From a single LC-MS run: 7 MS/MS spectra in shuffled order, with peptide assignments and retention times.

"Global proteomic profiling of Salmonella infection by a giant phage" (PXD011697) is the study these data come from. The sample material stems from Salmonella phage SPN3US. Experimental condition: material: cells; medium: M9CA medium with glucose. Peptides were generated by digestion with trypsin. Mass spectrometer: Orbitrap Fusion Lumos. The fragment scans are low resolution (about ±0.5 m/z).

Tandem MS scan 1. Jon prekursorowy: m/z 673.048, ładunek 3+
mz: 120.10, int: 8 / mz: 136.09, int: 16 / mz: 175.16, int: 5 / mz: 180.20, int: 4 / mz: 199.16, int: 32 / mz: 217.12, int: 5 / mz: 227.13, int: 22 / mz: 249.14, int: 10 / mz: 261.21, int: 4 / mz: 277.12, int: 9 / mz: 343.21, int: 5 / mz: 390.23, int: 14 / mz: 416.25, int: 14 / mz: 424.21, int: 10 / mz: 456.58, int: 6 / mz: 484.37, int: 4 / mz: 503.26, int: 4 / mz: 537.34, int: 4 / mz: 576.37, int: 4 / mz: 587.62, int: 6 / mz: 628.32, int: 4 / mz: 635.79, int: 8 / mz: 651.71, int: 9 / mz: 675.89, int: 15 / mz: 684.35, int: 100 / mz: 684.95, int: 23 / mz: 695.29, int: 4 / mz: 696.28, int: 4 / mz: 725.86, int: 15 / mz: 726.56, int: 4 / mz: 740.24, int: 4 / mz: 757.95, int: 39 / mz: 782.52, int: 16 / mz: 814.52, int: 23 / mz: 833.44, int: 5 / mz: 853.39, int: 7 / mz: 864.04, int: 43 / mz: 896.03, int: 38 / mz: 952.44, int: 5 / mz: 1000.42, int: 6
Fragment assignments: 175.16 [y1 +R], 416.25 [y3 +QL], 628.32 [y5 +PD], 587.62 [y9^2], 424.21 [y10^3 +P], 684.35 [y11^2 +P], 757.95 [y12^2 +M[Oxidation]], 814.52 [y13^2 +L], 896.03 [y14^2 +Y], 952.44 [y15^2 +I], 227.13 [b2 +LI], 390.23 [b3 +Y], 503.26 [b4 +L], 695.29 [b11^2], 199.16 [a2], 635.79 [y10^2 or y15^3], 136.09 [imm. Y]
Peptide matches:
* LIYLM[Oxidation]PPYIIRPDQLR, 0.99
Retention time: 83.5 min

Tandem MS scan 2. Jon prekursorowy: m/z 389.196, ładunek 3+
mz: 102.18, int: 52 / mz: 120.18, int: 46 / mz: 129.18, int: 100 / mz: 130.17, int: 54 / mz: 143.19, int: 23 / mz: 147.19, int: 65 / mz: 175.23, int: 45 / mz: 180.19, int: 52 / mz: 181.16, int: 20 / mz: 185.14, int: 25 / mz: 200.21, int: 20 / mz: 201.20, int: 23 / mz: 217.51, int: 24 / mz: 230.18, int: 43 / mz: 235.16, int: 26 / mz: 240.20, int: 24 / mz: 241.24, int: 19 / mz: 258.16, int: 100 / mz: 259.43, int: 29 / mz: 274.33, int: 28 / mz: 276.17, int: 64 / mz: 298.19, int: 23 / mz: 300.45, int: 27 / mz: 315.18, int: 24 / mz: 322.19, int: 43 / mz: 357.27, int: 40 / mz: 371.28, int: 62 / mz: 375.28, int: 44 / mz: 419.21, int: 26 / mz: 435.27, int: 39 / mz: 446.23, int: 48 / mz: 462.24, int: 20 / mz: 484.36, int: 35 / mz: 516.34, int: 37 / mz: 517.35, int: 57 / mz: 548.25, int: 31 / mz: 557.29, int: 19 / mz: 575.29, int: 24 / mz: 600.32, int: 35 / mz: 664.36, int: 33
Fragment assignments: 147.19 [y1 +K], 276.17 [y2 +E], 375.28 [y3 +V], 446.23 [y4 +A], 575.29 [y5 +E], 548.25 [y9^2], 200.21 [b2 +AK], 315.18 [b3 +D], 462.24 [b4 +F], 129.18 [y1-18], 298.19 [b3-17], 120.18 [imm. F]
Peptide matches:
* AKDFEEAVEK, 0.99
Retention time: 40.5 min

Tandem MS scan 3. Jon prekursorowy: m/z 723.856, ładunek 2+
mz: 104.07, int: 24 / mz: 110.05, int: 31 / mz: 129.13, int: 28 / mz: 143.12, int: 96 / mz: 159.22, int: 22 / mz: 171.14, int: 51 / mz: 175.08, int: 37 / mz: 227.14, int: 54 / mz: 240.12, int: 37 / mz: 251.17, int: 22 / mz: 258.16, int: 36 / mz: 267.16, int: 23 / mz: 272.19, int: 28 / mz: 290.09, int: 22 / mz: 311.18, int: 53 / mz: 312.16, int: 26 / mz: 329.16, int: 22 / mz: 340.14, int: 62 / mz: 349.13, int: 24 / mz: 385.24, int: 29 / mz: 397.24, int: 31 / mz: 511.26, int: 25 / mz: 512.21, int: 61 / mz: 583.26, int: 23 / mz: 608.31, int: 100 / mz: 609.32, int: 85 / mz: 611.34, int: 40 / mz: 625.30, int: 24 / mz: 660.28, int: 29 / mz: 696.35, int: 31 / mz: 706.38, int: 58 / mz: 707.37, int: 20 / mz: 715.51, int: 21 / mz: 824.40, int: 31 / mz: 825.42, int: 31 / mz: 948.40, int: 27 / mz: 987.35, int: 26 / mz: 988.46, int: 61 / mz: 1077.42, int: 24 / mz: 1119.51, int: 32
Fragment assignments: 397.24 [y3 +HLK], 511.26 [y4 +N], 608.31 [y5 +P], 824.40 [y7 +TD], 987.35 [y8 +Y], 171.14 [b2 +AV], 258.16 [b3 +S], 329.16 [b4 +A], 129.13 [y1-18], 240.12 [b3-18], 311.18 [b4-18], 143.12 [a2], 706.38 [y6-17 or b7-18], 104.07 [imm. M], 110.05 [imm. H]
Peptide matches:
* AVSAMYTDPNHLK, 0.99
Retention time: 42.1 min

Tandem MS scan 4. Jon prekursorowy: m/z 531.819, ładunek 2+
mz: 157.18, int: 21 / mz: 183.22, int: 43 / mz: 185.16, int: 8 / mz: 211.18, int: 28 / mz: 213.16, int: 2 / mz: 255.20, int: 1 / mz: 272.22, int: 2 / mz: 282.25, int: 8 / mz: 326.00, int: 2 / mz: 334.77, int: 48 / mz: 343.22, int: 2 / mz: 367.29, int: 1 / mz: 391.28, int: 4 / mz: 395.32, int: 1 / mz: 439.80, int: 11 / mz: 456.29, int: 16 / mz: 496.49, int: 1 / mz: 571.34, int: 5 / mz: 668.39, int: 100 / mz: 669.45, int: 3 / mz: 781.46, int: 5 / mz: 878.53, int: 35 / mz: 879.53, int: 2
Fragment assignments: 272.22 [y2 +PR], 343.22 [y3 +A], 456.29 [y4 +L], 571.34 [y5 +D], 668.39 [y6 +P], 334.77 [y6^2], 781.46 [y7 +L], 391.28 [y7^2], 878.53 [y8 +P], 439.80 [y8^2], 185.16 [b2 +AL], 282.25 [b3 +P], 395.32 [b4 +L], 255.20 [y2-17], 157.18 [a2], 367.29 [a4], 669.45 [y6 M+1], 879.53 [y8 M+1]
Peptide matches:
* ALPLPDLAPR, 0.99
Retention time: 70.3 min

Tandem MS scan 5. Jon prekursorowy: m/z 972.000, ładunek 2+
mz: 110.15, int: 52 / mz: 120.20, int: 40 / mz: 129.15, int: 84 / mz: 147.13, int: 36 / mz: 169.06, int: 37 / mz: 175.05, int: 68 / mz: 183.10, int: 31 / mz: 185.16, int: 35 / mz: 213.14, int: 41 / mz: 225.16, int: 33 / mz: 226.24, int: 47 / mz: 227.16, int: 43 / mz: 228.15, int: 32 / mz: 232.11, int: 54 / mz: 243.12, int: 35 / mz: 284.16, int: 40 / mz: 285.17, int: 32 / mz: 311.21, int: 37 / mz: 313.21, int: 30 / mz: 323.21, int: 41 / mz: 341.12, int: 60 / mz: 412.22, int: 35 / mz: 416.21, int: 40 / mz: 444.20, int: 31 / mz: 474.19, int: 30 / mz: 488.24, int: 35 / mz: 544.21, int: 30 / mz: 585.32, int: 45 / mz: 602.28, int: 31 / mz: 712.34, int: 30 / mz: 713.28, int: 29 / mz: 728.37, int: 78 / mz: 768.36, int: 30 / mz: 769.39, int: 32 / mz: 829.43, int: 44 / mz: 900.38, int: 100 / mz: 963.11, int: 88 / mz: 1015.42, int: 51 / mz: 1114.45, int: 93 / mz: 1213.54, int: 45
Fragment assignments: 175.05 [y1 +R], 232.11 [y2 +G], 416.21 [y4 +LA], 544.21 [y5 +Q], 728.37 [y7 +AL], 900.38 [y9 +GD], 1015.42 [y10 +D], 1114.45 [y11 +V], 1213.54 [y12 +V], 226.24 [b2 +KP], 341.12 [b3 +D], 488.24 [b4 +F], 602.28 [b5 +N], 829.43 [b7 +QV], 323.21 [b3-18], 712.34 [b6-18], 313.21 [a3], 963.11 [parent-18^2], 120.20 [imm. F]
Peptide matches:
* KPDFNQVVDGDALQLAGR, 0.99
Retention time: 68.8 min

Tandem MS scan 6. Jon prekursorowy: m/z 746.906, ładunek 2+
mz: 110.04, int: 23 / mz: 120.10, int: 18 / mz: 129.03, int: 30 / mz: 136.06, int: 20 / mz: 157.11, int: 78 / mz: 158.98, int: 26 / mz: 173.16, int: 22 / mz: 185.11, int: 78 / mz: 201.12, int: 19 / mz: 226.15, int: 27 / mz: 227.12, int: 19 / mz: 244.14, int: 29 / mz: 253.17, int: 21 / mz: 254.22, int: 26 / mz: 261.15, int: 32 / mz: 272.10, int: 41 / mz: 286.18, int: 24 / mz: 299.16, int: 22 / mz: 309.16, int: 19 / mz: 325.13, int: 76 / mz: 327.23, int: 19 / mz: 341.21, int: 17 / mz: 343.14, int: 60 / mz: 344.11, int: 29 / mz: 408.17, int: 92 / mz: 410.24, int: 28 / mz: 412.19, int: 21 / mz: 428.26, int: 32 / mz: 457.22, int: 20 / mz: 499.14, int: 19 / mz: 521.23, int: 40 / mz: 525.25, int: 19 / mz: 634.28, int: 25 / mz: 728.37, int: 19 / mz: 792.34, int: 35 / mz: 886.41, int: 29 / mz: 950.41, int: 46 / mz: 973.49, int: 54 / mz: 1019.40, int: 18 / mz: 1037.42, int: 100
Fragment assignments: 261.15 [y2 +NK], 408.17 [y3 +M[Oxidation]], 521.23 [y4 +I], 634.28 [y5 +L], 792.34 [y7 +GT], 950.41 [y9 +GT], 1037.42 [y10 +S], 185.11 [b2 +AL], 286.18 [b3 +T], 343.14 [b4 +G], 129.03 [y1-18], 244.14 [y2-17], 1019.40 [y10-18], 325.13 [b4-18], 525.25 [b6-18], 157.11 [a2], 428.26 [a5]
Peptide matches:
* ALTGISGTGTLIM[Oxidation]NK, 0.99
Retention time: 55.9 min

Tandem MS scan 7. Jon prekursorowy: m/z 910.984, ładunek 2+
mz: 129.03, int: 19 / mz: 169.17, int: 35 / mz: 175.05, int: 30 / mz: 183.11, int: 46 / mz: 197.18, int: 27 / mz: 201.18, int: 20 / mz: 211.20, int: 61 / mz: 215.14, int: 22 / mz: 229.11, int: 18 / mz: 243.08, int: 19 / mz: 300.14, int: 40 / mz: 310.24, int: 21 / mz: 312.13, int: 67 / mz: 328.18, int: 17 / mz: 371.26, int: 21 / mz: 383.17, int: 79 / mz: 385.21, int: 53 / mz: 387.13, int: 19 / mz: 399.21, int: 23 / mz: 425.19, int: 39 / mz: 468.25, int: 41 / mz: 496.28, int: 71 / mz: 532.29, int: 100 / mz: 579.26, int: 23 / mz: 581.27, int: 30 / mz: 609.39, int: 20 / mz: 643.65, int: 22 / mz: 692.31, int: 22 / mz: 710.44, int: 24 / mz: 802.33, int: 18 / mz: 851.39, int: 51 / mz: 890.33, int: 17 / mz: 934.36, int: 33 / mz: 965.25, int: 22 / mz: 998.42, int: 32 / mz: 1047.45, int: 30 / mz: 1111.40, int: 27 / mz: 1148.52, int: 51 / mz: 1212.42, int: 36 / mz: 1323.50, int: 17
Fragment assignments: 175.05 [y1 +R], 385.21 [y3 +PL], 532.29 [y4 +F], 851.39 [y7 +GFD], 998.42 [y8 +M[Oxidation]], 1111.40 [y9 +L], 1212.42 [y10 +T], 211.20 [b2 +LP], 310.24 [b3 +V], 425.19 [b4 +D], 496.28 [b5 +A], 609.39 [b6 +L], 710.44 [b7 +T], 692.31 [b7-18], 183.11 [a2], 468.25 [a5], 581.27 [a6]
Peptide matches:
* LPVDALTLM[Oxidation]GFDFPLR, 0.99
Retention time: 99.7 min